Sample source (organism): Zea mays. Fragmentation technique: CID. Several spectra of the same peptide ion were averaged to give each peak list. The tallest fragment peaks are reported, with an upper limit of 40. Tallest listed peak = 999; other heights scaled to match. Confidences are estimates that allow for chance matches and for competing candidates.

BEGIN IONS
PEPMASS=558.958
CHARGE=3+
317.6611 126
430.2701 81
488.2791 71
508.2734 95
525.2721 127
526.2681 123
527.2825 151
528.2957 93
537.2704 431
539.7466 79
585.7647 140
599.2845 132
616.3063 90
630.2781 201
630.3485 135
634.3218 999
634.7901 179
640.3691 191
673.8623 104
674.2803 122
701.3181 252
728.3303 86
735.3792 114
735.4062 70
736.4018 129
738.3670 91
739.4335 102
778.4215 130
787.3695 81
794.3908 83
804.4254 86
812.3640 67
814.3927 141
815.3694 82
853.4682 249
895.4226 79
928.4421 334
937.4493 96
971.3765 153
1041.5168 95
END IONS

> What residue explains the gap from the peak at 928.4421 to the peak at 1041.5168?
The peaks are 113.0747 apart, matching leucine or isoleucine (L/I) with residue mass 113.0841.

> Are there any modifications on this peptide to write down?
No modifications to list.

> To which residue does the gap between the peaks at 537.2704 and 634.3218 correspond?
For a gap of 97.0514, the match is proline (P), with residue mass 97.0528.

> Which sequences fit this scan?
- SLEYHAINLPGSFAR | very high

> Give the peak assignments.
  317.66 y6++
  537.27 y5
  616.31 y6-H2O
  630.28 b5
  634.32 y6
  701.32 b6
  794.39 y14++
  814.39 b7
  928.44 b8
  1041.52 b9

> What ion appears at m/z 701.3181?
The ion at m/z 701.3181 is b6, corresponding to the first 6 residues (SLEYHA), charge 1+.